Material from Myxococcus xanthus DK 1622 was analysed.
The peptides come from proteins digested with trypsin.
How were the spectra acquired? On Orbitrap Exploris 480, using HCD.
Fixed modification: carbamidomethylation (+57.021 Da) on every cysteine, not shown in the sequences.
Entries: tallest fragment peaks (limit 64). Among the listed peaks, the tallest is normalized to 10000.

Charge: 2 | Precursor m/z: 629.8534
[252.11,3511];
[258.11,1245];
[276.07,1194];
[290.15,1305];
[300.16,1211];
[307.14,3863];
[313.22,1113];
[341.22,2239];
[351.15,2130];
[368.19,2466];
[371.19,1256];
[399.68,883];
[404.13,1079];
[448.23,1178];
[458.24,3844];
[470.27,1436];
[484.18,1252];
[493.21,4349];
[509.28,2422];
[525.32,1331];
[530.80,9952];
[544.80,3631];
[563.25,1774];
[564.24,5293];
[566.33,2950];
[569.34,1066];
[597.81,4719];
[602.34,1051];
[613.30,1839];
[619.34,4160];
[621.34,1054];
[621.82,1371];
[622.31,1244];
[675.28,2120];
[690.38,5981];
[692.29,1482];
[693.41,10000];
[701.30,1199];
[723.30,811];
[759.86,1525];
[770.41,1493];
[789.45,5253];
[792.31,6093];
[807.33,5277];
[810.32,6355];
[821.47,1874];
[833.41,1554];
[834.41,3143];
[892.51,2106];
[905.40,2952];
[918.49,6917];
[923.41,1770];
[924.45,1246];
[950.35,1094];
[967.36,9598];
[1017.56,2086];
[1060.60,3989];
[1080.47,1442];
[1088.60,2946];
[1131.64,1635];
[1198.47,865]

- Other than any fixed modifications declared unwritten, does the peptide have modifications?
  Negative.

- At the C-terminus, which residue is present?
  It is lysine (K).

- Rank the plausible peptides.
  AVAVEVAGGKTEK
Posterior probability: 0.99

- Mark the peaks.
  300.16 [int AVE]; 313.22 [a4]; 341.22 [b4]; 470.27 [b5]; 509.28 [y10++]; 544.80 [y11++]; 569.34 [b6]; 619.34 [y6]; 621.34 [p-NH3++]; 690.38 [y7]; 789.45 [y8]; 918.49 [y9]; 1017.56 [y10]; 1088.60 [y11]

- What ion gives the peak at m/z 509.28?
  m/z 509.28, ion y10++, the last 10 residues (VEVAGGKTEK), charge 2+.

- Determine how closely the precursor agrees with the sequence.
  The calculated m/z is 629.8537, so the error is -0.5 ppm.